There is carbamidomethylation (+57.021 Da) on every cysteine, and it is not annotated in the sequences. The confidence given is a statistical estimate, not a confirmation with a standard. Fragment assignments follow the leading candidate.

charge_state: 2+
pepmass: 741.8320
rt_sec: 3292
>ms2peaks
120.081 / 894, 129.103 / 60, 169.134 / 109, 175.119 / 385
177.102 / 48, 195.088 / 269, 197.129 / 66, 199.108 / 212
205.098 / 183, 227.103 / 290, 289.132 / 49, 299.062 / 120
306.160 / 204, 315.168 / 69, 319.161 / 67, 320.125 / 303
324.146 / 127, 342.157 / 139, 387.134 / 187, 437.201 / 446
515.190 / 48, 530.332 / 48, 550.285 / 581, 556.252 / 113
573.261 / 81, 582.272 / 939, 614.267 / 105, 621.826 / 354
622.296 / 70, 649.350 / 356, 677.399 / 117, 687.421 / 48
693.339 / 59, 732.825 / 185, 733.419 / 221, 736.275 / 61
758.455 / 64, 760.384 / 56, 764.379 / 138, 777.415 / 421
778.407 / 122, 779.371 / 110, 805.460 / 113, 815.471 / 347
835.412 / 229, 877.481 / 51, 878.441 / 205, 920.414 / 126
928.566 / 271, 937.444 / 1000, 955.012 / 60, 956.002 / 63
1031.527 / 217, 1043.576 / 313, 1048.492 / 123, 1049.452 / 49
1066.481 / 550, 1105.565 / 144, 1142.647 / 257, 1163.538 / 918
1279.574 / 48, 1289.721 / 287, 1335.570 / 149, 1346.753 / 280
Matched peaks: 120.081 is imm(F); 175.119 is y1; 177.102 is a2; 199.108 is int. PE-CO; 205.098 is b2; 227.103 is int. PE; 289.132 is y2-NH3; 306.160 is y2; 320.125 is b3; 387.134 is int. PEC; 437.201 is y3; 515.190 is int. PECQ; 550.285 is y4; 582.272 is y9++; 649.350 is y5; 732.825 is p-H2O++; 760.384 is y6-NH3; 777.415 is y6; 920.414 is y7-NH3; 937.444 is y7; 1049.452 is y8-NH3; 1066.481 is y8; 1163.538 is y9
Likeliest peptide: FGDPECQVLMMR, high, 99%
Modifications: only the fixed ones
Formula: C62H99N17O19S3
Theoretical neutral mass: 1481.6465 Da
Error: +2.0 ppm
Backbone bonds with an ion: 10 of 11
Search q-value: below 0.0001
Source protein: Phosphoribosylamine--glycine ligase (purD, Q57EV1)
Location: 287-298
Neutral mass: 1481.649 Da
Looks chimeric with: HGFVDLGASGAAILR, charge 2, m/z 742.41; its peaks: 195.088 is b2; 342.157 is b3; 556.252 is b5; 687.421 is y7; 758.455 is y8; 815.471 is y9; 1289.721 is y13; 1346.753 is y14

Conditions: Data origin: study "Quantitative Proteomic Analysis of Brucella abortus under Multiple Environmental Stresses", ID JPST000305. The sample originates from Brucella abortus. Recorded for this sample: strain: 104-M; material: cells. Protein digestion was performed with trypsin. The mass spectrometer was Q Exactive.